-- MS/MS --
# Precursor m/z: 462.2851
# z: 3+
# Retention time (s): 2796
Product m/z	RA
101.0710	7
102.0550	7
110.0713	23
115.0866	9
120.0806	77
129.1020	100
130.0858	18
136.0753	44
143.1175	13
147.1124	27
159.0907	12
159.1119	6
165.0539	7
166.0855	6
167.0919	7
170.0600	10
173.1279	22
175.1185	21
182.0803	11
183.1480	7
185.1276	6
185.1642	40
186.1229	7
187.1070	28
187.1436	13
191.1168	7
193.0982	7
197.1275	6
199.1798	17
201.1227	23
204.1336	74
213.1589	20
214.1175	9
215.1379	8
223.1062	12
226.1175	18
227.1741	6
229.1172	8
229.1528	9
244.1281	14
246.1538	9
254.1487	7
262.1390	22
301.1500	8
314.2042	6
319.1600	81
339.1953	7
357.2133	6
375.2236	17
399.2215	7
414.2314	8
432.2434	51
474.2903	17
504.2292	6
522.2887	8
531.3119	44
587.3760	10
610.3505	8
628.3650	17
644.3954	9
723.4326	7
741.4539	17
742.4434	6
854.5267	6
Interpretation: VKEIASLLVLD(cam)K 0.70; else something else 0.30
Assigned peaks: imm E at 102.0550 | y1-H2O at 129.1020 | y1-NH3 at 130.0858 | y1 at 147.1124 | y2-H2O at 301.1500 | internal-SLL at 314.2042 | y2 at 319.1600 | b3 at 357.2133 | y3-H2O at 414.2314 | y3 at 432.2434 | y4 at 531.3119 | b6-H2O at 610.3505 | b6 at 628.3650 | y5 at 644.3954 | b7-H2O at 723.4326 | b7 at 741.4539 | b8 at 854.5267

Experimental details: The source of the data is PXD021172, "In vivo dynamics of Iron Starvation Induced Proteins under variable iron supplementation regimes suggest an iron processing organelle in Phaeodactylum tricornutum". Organism: Phaeodactylum tricornutum. Protease: trypsin. Instrument = Q Exactive Plus.